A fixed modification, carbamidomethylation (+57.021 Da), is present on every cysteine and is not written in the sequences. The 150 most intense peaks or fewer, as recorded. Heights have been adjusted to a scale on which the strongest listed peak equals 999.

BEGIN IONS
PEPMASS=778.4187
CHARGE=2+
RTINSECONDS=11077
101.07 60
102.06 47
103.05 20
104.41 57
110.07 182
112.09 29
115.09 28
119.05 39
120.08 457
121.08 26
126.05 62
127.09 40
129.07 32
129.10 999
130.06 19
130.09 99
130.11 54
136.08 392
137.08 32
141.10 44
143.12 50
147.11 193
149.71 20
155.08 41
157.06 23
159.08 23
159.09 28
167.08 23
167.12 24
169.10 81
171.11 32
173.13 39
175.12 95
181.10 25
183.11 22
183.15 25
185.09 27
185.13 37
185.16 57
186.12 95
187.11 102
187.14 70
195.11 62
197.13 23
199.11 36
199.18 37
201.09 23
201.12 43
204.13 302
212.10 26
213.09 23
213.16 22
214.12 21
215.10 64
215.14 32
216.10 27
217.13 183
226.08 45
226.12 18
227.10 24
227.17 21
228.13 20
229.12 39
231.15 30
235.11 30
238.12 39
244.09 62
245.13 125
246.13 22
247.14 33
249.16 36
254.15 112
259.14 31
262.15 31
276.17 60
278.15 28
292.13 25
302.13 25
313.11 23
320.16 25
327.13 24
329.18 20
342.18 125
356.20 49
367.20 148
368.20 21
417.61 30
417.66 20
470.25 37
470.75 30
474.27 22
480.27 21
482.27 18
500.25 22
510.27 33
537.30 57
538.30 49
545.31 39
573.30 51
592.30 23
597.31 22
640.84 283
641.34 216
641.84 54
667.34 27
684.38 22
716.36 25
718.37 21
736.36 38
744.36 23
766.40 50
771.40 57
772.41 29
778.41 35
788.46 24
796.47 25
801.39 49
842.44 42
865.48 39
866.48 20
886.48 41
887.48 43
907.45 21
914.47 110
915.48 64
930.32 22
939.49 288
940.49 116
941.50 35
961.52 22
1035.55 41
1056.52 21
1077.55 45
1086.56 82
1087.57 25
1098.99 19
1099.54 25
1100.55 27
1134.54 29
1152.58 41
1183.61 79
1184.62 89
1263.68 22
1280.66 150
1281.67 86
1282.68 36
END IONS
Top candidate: FKPPFPASFGLYGK - near certain, 99%
Molecular formula: C79H110N16O17
Monoisotopic mass: 1554.8235 Da
Error: -0.4 ppm
Explained intensity: 56%
Backbone bonds with an ion: 10 of 13
Protein: NADH-quinone oxidoreductase subunit F (nuoF, A0ABR4RLX1)
Neutral mass: 1554.823 Da
Order taken from the database: F1-K2, S8-F9, G10-L11
Peak identities: 120.08 = immonium F, 121.08 = immonium F iso1, 129.10 = y1-18, 130.09 = y1-17, 130.11 = y1-18 iso1, 136.08 = immonium Y, 137.08 = immonium Y iso1, 147.11 = y1, 186.12 = y2-18, 187.11 = y2-17, 204.13 = y2, 259.14 = b2-17, 276.17 = b2, 292.13 = internal SFG, 342.18 = internal PPF, 356.20 = b3-17, 367.20 = y3, 470.25 = y9^2, 470.75 = y9^2 iso1, 500.25 = internal PFPAS, 510.27 = b9^2, 537.30 = y5, 573.30 = internal PASFGL, 592.30 = y11^2, 640.84 = y12^2, 641.34 = y12^2 iso1, 641.84 = y12^2 iso2, 667.34 = y6-17, 771.40 = y7, 772.41 = y7 iso1, 842.44 = y8, 939.49 = y9, 940.49 = y9 iso1, 941.50 = y9 iso2, 1086.56 = y10, 1183.61 = y11, 1184.62 = y11 iso1, 1280.66 = y12, 1281.67 = y12 iso1, 1282.68 = y12 iso2

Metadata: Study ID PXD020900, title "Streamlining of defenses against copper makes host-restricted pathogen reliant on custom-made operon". This one is from Bordetella bronchiseptica. Sample details: material: cells; medium: Stainer-Scholte medium. Proteolytic enzyme: trypsin. Instrument of acquisition: Q Exactive.